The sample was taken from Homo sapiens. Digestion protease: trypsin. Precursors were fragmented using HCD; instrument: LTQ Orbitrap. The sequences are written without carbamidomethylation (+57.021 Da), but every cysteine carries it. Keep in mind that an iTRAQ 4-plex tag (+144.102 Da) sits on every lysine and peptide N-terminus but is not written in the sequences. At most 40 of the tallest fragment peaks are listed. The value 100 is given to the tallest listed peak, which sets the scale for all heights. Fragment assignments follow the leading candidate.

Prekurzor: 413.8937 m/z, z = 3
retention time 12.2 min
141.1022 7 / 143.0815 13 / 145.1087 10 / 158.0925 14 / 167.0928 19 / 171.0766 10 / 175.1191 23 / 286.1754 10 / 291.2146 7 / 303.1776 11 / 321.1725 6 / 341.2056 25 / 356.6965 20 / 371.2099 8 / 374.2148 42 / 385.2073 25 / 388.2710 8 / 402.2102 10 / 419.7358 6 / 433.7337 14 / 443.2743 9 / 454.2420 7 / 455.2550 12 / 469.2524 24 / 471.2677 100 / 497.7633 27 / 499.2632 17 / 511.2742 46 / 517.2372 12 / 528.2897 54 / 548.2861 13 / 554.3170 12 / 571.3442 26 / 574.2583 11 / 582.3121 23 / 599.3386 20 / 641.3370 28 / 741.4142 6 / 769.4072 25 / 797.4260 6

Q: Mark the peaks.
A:
145.1087	cleaved tag
158.0925	y1-NH3
175.1191	y1
303.1776	a2
356.6965	b6 2+
374.2148	a3
385.2073	b7 2+
402.2102	b3
419.7358	y9 2+
454.2420	y5-NH3
455.2550	y10 2+
471.2677	y5
497.7633	b10 2+
528.2897	y6
741.4142	a7
769.4072	b7

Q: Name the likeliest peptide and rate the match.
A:
  EGAGPRGAGPAR (98%)

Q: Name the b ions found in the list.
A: b3, b6, b7 and b10.

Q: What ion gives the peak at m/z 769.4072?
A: mz=769.4072; ion=b7; description=the first 7 residues (EGAGPRG), charge 1+

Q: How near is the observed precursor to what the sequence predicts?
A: Theoretical m/z = 413.8940, thus error = -0.7 ppm.